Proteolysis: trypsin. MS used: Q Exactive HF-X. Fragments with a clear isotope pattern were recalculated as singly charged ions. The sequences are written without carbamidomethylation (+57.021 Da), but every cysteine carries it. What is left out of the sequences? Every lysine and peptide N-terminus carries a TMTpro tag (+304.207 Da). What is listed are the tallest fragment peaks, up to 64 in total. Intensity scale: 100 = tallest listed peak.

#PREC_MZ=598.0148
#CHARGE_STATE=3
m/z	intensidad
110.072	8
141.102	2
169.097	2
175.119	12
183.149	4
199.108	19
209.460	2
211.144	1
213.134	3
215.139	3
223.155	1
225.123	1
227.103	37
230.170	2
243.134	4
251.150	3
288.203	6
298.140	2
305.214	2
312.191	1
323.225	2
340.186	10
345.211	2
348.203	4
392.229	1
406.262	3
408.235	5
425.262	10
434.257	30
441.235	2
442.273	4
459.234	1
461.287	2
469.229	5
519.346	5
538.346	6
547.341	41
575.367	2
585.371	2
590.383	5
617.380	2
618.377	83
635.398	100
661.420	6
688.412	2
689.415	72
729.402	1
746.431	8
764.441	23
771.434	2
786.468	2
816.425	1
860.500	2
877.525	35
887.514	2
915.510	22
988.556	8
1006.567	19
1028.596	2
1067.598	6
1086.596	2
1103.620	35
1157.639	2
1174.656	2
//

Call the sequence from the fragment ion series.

With m/z 598.0148 and charge 3+, the precursor has a neutral mass of 1791.023 Da.

The y series is read from the C-terminus and starts from water plus a proton (19.018):
y1 175.119: +156.101 = R
y2 288.203: +113.084 = L/I
y3 425.262: +137.059 = H
y4 538.346: +113.084 = L/I
y5 635.398: +97.052 = P
y6 764.441: +129.043 = E
y7 877.525: +113.084 = L/I
y8 1006.567: +129.042 = E
y9 1103.620: +97.053 = P
y10 1174.656: +71.036 = A
Intact peptide (MH+) less the final y ion: 617.37 = a gap of unknown composition

b ions read from the N-terminal end; the starting point is a proton (1.007):
b1 434.257: +433.250 = E with the terminal +304.21
b2 547.341: +113.084 = L/I
b3 618.377: +71.036 = A
b4 689.415: +71.038 = A
b5 786.468: +97.053 = P
b6 915.510: +129.042 = E
b7 1028.596: +113.086 = L/I
b8 1157.639: +129.043 = E

The sequence assigned to this spectrum is EIAAPELEPLHLR, and its computed mass is 1791.022 Da. Note that the steps do not separate L from I.

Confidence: confident, 99%
Peaks accounted for:
635.398	y5
618.377	b3
689.415	b4
547.341	b2
227.103	internal-PE
1103.620	y9
877.525	y7
434.257	b1
764.441	y6
915.510	b6
1006.567	y8
199.108	internal-PE-28
175.119	y1
425.262	y3
340.186	internal-PEL
746.431	y6-18
988.556	y8-18
110.072	immonium H
288.203	y2
661.420	a4
538.346	y4
469.229	internal-PELE
590.383	a3
519.346	a2
408.235	y3-17
348.203	internal-PLH
243.134	internal-EL
183.149	internal-PL-28
406.262	a1
251.150	internal-LH
215.139	internal-EL-28
213.134	y3(2+)
298.140	internal-APE
887.514	a6
1174.656	y10
305.214	tag ion
461.287	internal-PLHL
1157.639	b8
169.097	internal-AP
786.468	b5
860.500	y7-17
1028.596	b7
1086.596	y9-17
141.102	internal-AP-28
223.155	internal-LH-28
211.144	internal-PL
225.123	internal-EL-18